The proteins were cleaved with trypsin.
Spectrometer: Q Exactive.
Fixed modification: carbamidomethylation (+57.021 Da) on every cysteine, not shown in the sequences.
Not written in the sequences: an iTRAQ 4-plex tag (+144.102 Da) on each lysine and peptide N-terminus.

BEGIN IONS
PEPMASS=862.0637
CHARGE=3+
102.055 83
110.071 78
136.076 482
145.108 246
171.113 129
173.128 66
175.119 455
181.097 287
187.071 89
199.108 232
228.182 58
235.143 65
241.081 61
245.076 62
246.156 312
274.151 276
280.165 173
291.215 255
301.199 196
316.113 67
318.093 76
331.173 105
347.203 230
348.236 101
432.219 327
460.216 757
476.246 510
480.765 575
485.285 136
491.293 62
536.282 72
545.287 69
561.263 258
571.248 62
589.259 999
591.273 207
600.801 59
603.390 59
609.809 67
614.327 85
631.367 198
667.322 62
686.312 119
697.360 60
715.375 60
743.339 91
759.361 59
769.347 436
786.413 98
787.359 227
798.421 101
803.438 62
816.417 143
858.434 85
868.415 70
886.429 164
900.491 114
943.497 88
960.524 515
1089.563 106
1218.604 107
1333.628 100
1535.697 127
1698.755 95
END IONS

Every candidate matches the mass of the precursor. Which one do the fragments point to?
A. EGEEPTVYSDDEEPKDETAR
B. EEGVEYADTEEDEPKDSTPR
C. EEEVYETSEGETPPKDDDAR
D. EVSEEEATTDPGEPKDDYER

Choice A, EGEEPTVYSDDEEPKDETAR.

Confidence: 0.99
Ion assignments: 102.055 = immonium E | 136.076 = immonium Y | 145.108 = tag ion | 171.113 = internal PT-CO | 175.119 = y1 | 181.097 = internal PT-H2O | 187.071 = internal GE | 199.108 = internal PT | 245.076 = internal DE | 246.156 = y2 | 274.151 = b1 | 316.113 = internal GEE | 318.093 = internal SDD | 331.173 = b2 | 347.203 = y3 | 432.219 = a3 | 460.216 = b3 | 476.246 = y4 | 480.765 = y7 2+ | 485.285 = internal PKD | 536.282 = y8-H2O 2+ | 545.287 = y8 2+ | 561.263 = a4 | 571.248 = b4-H2O | 589.259 = b4 | 591.273 = y5 | 600.801 = y9-H2O 2+ | 609.809 = y9 2+ | 614.327 = internal EPKD | 667.322 = y10 2+ | 686.312 = b5 | 715.375 = internal PKDET | 759.361 = a6 | 769.347 = b6-H2O | 786.413 = internal PKDETA | 787.359 = b6 | 858.434 = a7 | 868.415 = b7-H2O | 886.429 = b7 | 943.497 = y7-NH3 | 960.524 = y7 | 1089.563 = y8 | 1218.604 = y9 | 1333.628 = y10 | 1535.697 = y12 | 1698.755 = y13